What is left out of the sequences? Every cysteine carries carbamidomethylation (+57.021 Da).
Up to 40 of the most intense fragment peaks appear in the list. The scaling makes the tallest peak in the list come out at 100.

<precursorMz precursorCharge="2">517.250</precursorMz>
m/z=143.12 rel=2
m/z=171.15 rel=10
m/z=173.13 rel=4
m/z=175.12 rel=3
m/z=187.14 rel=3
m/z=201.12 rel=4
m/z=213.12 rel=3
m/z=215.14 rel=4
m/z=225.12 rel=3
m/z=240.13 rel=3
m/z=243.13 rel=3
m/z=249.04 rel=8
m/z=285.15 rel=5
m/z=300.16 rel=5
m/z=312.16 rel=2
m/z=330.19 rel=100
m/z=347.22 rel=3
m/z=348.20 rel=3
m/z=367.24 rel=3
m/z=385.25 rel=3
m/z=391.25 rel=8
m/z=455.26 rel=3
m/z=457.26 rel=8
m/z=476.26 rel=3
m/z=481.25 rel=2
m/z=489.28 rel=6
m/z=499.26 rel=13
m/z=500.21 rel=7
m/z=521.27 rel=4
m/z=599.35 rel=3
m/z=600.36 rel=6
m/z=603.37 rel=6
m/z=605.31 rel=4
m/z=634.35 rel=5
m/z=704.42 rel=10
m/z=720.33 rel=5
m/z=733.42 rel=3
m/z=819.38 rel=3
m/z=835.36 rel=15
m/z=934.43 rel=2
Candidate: VVDDEFPGR
How sure: high
Also possible: -
Molecular formula: C45H68N12O16
Calculated mass: 1032.4876 Da
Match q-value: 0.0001
Protein's organism: Mycobacterium tuberculosis
Marked peaks:
* 171.15 = a2
* 175.12 = y1
* 312.16 = y3-NH3
* 476.26 = y4
* 605.31 = y5
* 720.33 = y6
* 835.36 = y7
* 934.43 = y8

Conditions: The sample analysed here came from Mycobacterium tuberculosis H37Rv. Protein digestion was performed with trypsin. The instrument used was Orbitrap Eclipse.